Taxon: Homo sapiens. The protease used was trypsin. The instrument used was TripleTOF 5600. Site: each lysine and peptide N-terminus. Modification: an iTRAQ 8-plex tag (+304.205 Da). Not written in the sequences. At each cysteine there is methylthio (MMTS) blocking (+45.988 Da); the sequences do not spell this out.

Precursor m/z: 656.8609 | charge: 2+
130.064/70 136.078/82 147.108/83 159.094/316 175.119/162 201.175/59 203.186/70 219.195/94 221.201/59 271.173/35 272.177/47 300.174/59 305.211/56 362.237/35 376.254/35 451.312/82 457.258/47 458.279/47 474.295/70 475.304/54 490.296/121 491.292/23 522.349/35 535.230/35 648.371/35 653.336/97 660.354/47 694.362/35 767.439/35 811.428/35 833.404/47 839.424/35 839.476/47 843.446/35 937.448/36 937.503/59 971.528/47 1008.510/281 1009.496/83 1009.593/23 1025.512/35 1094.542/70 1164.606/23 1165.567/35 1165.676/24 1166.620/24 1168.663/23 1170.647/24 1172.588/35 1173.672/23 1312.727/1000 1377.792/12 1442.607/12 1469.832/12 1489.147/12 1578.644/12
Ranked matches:
1) ANYWWLR [0.98]
Chemical formula: C57[13C]7H89N16[15N]O13; Calculated mass: 1311.7031 Da; Precursor mass error: +3.2 ppm; Share of listed intensity explained: 24%; Bonds covered: 6 of 6; From protein: Bifunctional purine biosynthesis protein ATIC (ATIC, P31939); Protein positions: 462-468; Observed mass: 1311.707 Da
Ion assignments: 136.078 is imm(Y); 159.094 is imm(W); 175.119 is y1; 271.173 is y2-NH3; 305.211 is whole tag; 376.254 is b1; 457.258 is y3-NH3; 490.296 is b2; 660.354 is y4; 839.424 is b4; 1025.512 is b5